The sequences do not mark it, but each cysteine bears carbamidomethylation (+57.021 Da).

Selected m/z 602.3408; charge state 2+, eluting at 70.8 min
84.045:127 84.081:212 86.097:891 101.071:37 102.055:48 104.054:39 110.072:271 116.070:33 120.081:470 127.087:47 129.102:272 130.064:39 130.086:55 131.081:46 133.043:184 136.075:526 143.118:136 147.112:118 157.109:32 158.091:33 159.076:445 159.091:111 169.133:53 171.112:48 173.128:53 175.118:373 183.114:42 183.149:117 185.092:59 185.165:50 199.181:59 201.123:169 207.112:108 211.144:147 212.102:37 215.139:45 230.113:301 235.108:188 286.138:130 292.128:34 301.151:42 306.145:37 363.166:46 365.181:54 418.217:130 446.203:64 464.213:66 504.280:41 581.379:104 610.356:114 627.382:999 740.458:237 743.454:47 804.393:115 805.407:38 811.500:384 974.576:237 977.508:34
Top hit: TGAYAIPILER (confidence 99%)
PTMs: none | Chemical formula: C55H90N14O16 | Calculated mass: 1202.6659 Da | Precursor mass error: +0.9 ppm | Protein: RNA helicase (DPMN_150876, A0A9D4J6E5) | Position in protein: 103-113 | Measured neutral mass: 1202.667 Da | Residues the ladder does not order: T1-G2, P7-E10
Peaks accounted for:
mz,ion
175.118,y1
627.382,y5
740.458,y6
811.500,y7
159.076,b2
230.113,b3
464.213,b5
157.109,y1-H2O
158.091,y1-NH3
610.356,y5-NH3
212.102,b3-H2O
446.203,b5-H2O
131.081,a2
183.149,int IP-CO
207.112,int AY-CO
211.144,int IP
235.108,int AY
292.128,int GAY
306.145,int AYA
363.166,int GAYA
84.045,E-H2O immonium
86.097,L/I immonium
102.055,E immonium
136.075,Y immonium

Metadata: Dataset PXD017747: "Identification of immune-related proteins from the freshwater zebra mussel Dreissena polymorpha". Organism(s): Dreissena polymorpha. Enzymatic digestion was performed using trypsin. Instrument used: Q Exactive HF.